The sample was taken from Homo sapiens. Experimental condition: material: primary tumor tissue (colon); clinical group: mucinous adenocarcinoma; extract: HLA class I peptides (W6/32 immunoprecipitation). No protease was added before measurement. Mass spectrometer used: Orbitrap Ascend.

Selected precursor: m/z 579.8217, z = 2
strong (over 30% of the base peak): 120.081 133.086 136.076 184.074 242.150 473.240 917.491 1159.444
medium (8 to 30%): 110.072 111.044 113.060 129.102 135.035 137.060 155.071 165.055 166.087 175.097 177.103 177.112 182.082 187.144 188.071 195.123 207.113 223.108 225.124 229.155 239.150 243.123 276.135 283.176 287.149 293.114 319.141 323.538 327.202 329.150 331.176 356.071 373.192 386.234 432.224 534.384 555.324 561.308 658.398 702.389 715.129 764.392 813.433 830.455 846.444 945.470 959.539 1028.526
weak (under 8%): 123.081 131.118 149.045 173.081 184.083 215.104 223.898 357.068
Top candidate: LQMQLILHY
How sure: 0.99
Modified residues: none
Protein match: Protein unc-93 homolog B1 (UNC93B1, Q9H1C4)
Taxon: Homo sapiens
Observed mass: 1157.629 Da
Annotated peaks: 182.082 [y_1], 319.141 [y_2], 432.224 [y_3], 658.398 [y_5], 917.491 [y_7], 242.150 [b_2], 373.192 [b_3], 1028.526 [y_8-NH3], 225.124 [b_2-NH3], 110.072 [imm. H], 136.076 [imm. Y]